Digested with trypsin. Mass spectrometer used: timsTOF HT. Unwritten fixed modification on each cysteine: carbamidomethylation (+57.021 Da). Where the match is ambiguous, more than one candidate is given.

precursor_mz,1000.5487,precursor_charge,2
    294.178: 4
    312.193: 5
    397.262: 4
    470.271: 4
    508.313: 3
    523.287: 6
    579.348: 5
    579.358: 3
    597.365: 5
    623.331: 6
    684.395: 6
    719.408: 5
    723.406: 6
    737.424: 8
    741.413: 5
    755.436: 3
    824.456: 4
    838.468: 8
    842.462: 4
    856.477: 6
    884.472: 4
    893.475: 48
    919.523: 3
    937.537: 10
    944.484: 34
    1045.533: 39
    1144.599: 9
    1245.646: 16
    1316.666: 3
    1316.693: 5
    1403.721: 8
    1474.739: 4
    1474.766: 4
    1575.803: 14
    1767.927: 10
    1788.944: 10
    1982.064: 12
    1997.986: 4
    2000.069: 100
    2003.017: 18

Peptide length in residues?
19 amino acid residues.

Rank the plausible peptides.
TIPLTASATVTPGETYHLK
Estimated probability: 0.99

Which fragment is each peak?
397.262 y3+ +HLK; 944.484 y8+; 1045.533 y9+ +T; 1144.599 y10+ +V; 1245.646 y11+ +T; 623.331 y11++; 1316.693 y12+ +A; 1403.721 y13+ +S; 1474.766 y14+ +A; 1575.803 y15+ +T; 893.475 y17++ +PL; 312.193 b3+ +TIP; 597.365 b6+ +LTA; 684.395 b7+ +S; 755.436 b8+ +A; 856.477 b9+ +T; 1767.927 y17-H2O+; 884.472 y17-H2O++; 294.178 b3-H2O+; 508.313 b5-H2O+; 579.348 b6-H2O+; 737.424 b8-H2O+; 838.468 b9-H2O+; 937.537 b10-H2O+; 2000.069 parent+

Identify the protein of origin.
Gliding motility protein (D1632_13405, A0A3M7LAW6), residues 260 to 278; it is shared, with other genes numbering 1.

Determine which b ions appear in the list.
b3, b6, b7, b8 and b9.

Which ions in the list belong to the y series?
y3, y8, y9, y10, y11, y12, y13, y14, y15 and y17.